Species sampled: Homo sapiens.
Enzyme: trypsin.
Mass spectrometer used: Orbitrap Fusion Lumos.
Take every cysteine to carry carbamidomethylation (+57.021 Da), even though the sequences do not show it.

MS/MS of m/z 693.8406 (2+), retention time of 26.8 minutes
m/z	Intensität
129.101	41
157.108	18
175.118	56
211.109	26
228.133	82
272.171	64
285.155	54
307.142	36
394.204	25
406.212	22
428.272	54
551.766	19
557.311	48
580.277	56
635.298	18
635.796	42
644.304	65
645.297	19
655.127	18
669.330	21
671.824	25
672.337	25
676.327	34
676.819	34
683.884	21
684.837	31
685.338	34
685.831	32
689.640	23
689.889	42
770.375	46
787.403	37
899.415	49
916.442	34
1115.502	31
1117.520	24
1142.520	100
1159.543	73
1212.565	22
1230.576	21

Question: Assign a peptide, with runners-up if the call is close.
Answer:
  VQGWETEERPR (0.99)

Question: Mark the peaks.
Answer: y(1) (175.118) | y(2) (272.171) | y(3) (428.272) | y(4) (557.311) | y(6) (787.403) | y(6) 2+ (394.204) | y(7) (916.442) | y(8) 2+ (551.766) | y(9) (1159.543) | y(9) 2+ (580.277) | y(10) 2+ (644.304) | b(2) (228.133) | b(3) (285.155) | b(9) (1115.502) | b(10) (1212.565) | y(1)-H2O (157.108) | y(5)-NH3 (669.330) | y(6)-NH3 (770.375) | y(7)-NH3 (899.415) | y(9)-NH3 (1142.520) | y(10)-H2O 2+ (635.298) | y(10)-NH3 2+ (635.796) | b(2)-NH3 (211.109) | prec-H2O 2+ (684.837) | prec-H2O 2+ iso1 (685.338)

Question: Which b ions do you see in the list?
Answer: b2, b3, b9 and b10.

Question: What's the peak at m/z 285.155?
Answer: The signal at m/z 285.155 corresponds to b(3), namely the first 3 residues (VQG), charge 1+.

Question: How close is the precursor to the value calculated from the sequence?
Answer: The error is -1.5 ppm relative to the theoretical m/z of 693.8417.

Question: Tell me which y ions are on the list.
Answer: y1, y2, y3, y4, y6, y7, y8, y9 and y10.